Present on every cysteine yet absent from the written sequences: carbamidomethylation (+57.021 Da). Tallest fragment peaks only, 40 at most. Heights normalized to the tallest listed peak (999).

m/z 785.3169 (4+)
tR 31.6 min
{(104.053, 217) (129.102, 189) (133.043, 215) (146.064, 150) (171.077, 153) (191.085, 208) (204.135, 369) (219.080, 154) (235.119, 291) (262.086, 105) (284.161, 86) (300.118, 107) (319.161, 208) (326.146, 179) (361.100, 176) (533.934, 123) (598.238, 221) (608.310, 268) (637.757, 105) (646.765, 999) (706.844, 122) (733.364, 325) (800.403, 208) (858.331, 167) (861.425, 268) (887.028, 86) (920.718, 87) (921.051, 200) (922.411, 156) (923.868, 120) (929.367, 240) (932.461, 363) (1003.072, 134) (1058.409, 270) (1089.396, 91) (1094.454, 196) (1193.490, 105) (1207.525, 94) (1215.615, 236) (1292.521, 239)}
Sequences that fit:
#1 MSCTCLGN[Deamidated]GKGEFKCDPHEATCYDDGK | 80%
Fragment matches: 104.053 -> immonium M; 129.102 -> y1-H2O; 133.043 -> immonium C(cam); 191.085 -> a2; 204.135 -> y2; 219.080 -> b2; 235.119 -> int. PH; 262.086 -> int. CT; 319.161 -> y3; 361.100 -> b3-H2O; 598.238 -> y10(2+); 637.757 -> y11-H2O(2+); 646.765 -> y11(2+); 858.331 -> y7; 887.028 -> y23(3+); 920.718 -> y24(3+); 921.051 -> y24(3+) 13C; 923.868 -> b16(2+); 929.367 -> y8; 1003.072 -> y26(3+); 1058.409 -> y9; 1193.490 -> y21(2+); 1292.521 -> y11

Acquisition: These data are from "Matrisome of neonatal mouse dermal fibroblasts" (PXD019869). This sample is of Mus musculus origin. Sample details: material: extracellular matrix deposited by neonatal dermal fibroblasts; genotype: wild type; extract: decellularized matrix, urea solubilized, deglycosylated, Lys-C/trypsin digest. Digestion: trypsin. For these measurements the instrument was LTQ Orbitrap Velos.